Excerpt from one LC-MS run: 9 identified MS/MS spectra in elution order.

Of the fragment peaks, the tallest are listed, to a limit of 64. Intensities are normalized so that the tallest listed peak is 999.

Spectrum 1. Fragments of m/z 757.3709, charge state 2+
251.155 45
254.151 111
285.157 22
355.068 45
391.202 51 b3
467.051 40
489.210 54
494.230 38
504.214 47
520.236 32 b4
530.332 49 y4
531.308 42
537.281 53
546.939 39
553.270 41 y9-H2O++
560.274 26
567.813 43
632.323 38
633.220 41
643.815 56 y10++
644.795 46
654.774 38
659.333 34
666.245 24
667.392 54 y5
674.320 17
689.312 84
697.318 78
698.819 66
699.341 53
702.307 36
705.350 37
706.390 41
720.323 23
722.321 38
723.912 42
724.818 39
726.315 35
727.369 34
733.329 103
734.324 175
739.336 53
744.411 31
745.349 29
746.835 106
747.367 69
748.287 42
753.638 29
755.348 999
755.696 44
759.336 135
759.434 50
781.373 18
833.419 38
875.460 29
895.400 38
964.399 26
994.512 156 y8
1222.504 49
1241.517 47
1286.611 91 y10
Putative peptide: NIYEPDDHINKR
Confidence in the match: 90%
Molecular formula: C65H100N20O22
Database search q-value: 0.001

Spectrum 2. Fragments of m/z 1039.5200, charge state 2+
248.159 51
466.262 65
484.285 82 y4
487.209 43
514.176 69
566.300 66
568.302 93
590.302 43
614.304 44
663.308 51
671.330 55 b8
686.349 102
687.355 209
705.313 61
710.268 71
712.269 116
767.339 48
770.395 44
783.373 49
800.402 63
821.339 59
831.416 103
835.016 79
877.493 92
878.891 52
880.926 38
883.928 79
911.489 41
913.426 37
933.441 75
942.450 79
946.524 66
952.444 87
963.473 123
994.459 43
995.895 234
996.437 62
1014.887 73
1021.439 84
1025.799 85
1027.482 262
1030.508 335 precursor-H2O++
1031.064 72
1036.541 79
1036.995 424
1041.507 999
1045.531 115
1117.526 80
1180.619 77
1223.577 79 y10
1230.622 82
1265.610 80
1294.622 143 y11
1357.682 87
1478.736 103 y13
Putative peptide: IGSEGGVALAEALEHC[+57.0215]SHLK
Confidence in the match: 90%
Molecular formula: C88H144N26O30S
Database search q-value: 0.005

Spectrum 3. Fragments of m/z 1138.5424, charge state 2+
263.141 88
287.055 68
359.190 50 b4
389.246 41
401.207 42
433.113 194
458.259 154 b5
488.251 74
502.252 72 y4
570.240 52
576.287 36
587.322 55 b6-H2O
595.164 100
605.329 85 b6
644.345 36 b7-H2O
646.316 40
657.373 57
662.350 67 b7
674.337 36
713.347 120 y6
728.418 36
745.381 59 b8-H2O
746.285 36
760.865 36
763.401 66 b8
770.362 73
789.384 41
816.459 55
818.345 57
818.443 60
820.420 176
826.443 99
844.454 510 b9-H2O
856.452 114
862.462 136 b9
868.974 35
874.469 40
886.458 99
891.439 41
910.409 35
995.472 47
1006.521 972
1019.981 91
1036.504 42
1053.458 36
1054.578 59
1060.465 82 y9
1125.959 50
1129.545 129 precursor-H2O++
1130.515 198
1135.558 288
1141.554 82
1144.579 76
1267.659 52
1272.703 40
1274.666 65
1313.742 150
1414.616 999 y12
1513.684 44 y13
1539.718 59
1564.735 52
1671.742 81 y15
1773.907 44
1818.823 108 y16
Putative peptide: STVAVFGTVPQEAM[+15.9949]EPNPEEK
Confidence in the match: 90%
Molecular formula: C98H154N24O36S
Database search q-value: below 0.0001

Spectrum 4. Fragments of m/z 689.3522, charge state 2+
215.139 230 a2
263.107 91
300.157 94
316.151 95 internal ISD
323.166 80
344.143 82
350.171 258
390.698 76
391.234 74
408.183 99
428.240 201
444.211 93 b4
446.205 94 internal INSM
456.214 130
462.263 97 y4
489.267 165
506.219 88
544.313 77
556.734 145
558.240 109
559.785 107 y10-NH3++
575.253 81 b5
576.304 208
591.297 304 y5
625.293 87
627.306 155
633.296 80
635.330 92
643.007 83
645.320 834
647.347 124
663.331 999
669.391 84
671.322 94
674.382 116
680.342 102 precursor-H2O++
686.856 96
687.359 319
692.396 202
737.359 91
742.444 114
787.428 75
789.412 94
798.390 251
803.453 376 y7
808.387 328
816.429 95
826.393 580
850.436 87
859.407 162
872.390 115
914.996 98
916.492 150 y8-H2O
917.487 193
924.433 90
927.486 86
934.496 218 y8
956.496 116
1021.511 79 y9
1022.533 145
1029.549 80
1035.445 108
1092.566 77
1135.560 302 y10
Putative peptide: EINSMLVEISDK
Confidence in the match: 99%
Molecular formula: C58H100N14O22S
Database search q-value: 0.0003

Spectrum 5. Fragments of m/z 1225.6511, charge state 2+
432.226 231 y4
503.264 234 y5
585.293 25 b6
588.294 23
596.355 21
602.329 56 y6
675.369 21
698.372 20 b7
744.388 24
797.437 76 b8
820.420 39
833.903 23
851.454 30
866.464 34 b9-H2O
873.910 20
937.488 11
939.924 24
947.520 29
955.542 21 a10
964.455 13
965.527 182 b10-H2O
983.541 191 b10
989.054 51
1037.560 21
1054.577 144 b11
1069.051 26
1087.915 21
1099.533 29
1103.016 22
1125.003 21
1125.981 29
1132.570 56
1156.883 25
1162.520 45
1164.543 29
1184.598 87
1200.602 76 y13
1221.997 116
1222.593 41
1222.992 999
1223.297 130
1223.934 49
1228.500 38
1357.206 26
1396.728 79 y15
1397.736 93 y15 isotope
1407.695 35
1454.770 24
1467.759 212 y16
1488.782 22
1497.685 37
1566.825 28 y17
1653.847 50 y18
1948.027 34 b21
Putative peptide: VVDPSSIVSVAPVGGENVAAVAPGMK
Confidence in the match: 90%
Molecular formula: C107H180N28O35S
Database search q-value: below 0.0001

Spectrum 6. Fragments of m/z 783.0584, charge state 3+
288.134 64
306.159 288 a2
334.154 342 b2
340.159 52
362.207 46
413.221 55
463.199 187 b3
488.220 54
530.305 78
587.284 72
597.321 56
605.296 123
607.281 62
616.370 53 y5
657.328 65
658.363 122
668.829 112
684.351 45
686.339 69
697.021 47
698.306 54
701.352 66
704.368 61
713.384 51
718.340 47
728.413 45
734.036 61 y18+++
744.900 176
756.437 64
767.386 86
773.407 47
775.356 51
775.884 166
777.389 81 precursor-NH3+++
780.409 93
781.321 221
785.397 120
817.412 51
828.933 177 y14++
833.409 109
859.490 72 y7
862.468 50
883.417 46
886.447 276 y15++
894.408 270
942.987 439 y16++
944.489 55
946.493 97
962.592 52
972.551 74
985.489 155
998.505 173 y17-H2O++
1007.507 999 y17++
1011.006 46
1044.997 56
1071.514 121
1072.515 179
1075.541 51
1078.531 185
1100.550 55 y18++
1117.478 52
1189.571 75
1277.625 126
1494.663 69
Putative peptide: FWELDGDHDFLIDKENLIK
Confidence in the match: 90%
Molecular formula: C109H159N25O33
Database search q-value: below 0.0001

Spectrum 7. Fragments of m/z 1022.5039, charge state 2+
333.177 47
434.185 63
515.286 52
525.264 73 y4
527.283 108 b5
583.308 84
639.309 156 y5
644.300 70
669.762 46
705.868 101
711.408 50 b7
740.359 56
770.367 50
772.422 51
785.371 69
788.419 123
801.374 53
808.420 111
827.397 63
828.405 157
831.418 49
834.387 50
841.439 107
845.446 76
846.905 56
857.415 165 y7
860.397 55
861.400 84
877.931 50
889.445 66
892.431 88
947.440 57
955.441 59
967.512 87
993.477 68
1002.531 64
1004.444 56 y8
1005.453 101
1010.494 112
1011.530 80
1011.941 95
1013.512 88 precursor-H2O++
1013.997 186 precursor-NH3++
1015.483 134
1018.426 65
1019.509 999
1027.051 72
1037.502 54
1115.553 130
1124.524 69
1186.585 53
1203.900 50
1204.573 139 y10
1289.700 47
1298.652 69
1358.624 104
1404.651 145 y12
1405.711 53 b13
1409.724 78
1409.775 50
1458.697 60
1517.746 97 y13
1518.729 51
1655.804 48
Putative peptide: VAINEIAESIM[+15.9949]AFNTNYK
Confidence in the match: 90%
Molecular formula: C90H142N22O30S
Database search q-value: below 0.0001

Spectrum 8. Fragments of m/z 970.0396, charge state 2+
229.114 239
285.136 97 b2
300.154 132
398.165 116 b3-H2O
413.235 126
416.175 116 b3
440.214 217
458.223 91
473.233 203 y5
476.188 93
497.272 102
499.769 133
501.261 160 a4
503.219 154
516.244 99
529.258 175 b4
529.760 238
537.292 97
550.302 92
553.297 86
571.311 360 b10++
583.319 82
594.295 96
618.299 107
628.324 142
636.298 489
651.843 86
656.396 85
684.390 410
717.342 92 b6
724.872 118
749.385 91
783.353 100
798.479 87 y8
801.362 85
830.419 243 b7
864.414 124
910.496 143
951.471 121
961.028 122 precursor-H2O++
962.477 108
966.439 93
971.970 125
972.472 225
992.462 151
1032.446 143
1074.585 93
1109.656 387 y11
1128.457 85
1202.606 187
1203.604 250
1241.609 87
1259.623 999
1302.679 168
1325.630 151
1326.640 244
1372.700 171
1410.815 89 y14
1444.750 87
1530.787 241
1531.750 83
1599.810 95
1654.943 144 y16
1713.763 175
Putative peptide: HFMLSTLPTLVILGPDGK
Confidence in the match: 90%
Molecular formula: C90H147N21O24S
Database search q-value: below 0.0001

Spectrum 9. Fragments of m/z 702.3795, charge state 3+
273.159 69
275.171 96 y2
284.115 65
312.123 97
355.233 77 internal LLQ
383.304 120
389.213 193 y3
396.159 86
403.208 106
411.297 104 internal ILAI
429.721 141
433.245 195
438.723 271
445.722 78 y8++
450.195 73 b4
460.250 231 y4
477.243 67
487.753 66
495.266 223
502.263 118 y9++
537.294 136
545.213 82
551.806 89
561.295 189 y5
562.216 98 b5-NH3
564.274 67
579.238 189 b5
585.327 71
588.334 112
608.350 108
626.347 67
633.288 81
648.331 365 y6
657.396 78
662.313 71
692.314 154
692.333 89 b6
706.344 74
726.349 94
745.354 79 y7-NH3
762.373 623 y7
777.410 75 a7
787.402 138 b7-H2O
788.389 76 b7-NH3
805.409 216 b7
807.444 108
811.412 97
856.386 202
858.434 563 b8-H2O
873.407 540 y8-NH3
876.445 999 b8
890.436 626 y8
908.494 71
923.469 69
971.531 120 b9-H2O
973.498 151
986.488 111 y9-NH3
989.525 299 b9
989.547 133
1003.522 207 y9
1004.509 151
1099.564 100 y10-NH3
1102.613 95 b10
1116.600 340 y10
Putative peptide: QYASEILAILLQNSTANQK
Confidence in the match: 99%
Molecular formula: C92H153N25O31
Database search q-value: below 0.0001

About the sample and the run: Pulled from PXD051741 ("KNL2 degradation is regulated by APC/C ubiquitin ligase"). Material from Arabidopsis thaliana was analysed. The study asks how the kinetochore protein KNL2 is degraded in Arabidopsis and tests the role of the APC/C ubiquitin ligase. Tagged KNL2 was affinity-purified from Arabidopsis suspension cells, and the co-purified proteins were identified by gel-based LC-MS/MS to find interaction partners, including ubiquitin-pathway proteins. Recorded for this sample: extract: IgG bead affinity purification, in-gel tryptic digest. Enzymatic digestion was performed using trypsin. Measurements were performed with maXis as the instrument.